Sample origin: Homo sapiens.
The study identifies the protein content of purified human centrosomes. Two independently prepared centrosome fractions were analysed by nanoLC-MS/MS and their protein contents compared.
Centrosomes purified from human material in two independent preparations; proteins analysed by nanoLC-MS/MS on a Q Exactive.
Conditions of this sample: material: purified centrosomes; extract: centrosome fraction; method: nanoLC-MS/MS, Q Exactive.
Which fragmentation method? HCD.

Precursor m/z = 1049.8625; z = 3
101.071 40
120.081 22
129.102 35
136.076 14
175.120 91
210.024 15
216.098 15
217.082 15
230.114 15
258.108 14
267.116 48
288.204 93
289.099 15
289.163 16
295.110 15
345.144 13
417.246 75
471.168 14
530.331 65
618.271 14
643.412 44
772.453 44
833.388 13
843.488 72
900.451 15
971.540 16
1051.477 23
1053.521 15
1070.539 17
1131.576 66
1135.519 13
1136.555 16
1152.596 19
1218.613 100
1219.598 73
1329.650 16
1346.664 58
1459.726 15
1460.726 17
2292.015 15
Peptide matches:
1. QTEELNKQVVSSSEQLQSC(cam)QAEIIELR via the M+1 peak: fairly confident
Formula: C130H220N38O50S
Monoisotopic mass: 3145.5561 Da
Explained intensity: 69%
Taxon: Homo sapiens
Measured neutral mass: 3146.566 Da (M+1 peak)
Stretches of unproven order: Q1-T2, E3-K7, Q8-V9, V10-L16
Annotated peaks:
- 101.071: a1
- 175.120: y1
- 216.098: int(QS)
- 217.082: int(SE)
- 230.114: b2
- 258.108: int(EQ)
- 288.204: y2
- 417.246: y3
- 471.168: b4-NH3
- 530.331: y4
- 643.412: y5
- 772.453: y6
- 843.488: y7
- 971.540: y8
- 1053.521: b9-NH3
- 1070.539: b9
- 1131.576: y9
- 1152.596: y20^2
- 1218.613: y10
- 1329.650: y11-NH3
- 1346.664: y11